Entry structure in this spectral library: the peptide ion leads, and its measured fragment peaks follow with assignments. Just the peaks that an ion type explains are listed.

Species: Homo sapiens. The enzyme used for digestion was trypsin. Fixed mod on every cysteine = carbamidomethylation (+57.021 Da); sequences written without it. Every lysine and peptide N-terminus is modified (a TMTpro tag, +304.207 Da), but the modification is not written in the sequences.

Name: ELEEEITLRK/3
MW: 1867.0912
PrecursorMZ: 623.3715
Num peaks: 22
102.0554 443 E immonium
305.2144 653 whole tag
406.2623 225 a1
434.2570 999 b1
451.3199 848 y1
547.3412 454 b2
590.3946 520 y2-NH3
676.3841 647 b3
703.4784 232 y3-NH3
717.9273 352 y9++
804.5262 349 y4-NH3
805.4261 697 b4
821.5528 155 y4
906.4714 134 a5
934.4681 795 b5
934.6364 631 y5
1047.5527 159 b6
1063.6782 465 y6
1192.7216 450 y7
1321.7634 297 y8
1417.7833 162 b9
1434.8517 232 y9
How sure: confident

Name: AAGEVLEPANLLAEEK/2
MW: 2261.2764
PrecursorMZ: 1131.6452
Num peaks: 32
169.0987 75 int PA
283.1402 240 int PAN
305.2146 485 whole tag
348.2567 239 a1
376.2516 711 b1
396.2243 180 int PANL
447.2889 364 b2
451.3199 598 y1
504.3076 179 b3
509.3091 61 int PANLL
562.3528 69 y2-H2O
580.3633 333 y2
605.3580 181 a4
633.3526 999 b4
691.3942 57 y3-H2O
704.4258 180 a5
709.4056 314 y3
714.4180 100 b5-H2O
732.4211 825 b5
780.4422 410 y4
817.5091 71 a6
845.5057 515 b6
893.5266 169 y5
946.5535 99 a7
974.5482 837 b7
1006.6112 74 y6
1120.6512 77 y7
1142.6416 50 b9
1256.6813 56 b10
1288.7443 341 y9
1369.7635 91 b11
1417.7876 45 y10
How sure: confident